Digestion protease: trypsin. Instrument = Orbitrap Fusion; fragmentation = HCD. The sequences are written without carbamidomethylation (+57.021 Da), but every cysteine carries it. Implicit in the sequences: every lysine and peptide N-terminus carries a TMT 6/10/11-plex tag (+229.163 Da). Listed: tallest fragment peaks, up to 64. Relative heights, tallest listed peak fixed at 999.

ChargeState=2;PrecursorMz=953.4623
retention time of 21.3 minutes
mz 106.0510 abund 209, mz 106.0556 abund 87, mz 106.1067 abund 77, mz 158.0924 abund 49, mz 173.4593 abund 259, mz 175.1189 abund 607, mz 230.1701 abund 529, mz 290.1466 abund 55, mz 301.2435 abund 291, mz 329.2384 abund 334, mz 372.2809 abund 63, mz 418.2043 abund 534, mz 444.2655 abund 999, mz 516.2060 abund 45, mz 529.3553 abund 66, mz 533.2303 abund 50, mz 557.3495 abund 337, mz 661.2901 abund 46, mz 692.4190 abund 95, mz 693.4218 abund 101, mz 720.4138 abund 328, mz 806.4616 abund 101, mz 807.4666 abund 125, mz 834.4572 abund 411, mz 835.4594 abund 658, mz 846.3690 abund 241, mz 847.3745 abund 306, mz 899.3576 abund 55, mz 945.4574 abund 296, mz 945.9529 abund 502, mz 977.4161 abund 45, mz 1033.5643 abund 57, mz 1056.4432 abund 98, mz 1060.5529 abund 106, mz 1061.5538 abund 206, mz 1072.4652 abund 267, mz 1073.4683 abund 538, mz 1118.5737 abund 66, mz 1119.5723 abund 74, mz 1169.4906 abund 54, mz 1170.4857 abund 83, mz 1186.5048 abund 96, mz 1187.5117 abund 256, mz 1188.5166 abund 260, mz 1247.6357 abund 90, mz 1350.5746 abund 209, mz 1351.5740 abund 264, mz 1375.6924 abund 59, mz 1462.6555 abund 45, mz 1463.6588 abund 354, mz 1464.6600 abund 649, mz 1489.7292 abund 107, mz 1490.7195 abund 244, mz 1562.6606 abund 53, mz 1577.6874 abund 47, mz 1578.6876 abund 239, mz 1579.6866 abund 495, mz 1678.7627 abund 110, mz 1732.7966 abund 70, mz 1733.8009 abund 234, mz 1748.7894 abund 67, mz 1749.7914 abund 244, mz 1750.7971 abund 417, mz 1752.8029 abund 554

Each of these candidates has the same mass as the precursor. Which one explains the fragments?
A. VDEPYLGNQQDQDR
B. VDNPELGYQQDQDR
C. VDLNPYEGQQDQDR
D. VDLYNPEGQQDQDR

Answer: D
Matches (b and y ions) = 9 for A, 9 for B, 12 for C and 16 for D.

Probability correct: 99%
Identified fragments: 175.1189 is y1 | 290.1466 is y2 | 418.2043 is y3 | 533.2303 is y4 | 661.2901 is y5 | 846.3690 is y7 | 1072.4652 is y9 | 1186.5048 is y10 | 1462.6555 is y12 | 1577.6874 is y13 | 329.2384 is b1 | 444.2655 is b2 | 557.3495 is b3 | 720.4138 is b4 | 834.4572 is b5 | 1060.5529 is b7 | 158.0924 is y1-NH3 | 516.2060 is y4-NH3 | 1169.4906 is y10-NH3 | 301.2435 is a1 | 529.3553 is a3 | 692.4190 is a4 | 806.4616 is a5 | 230.1701 is whole tag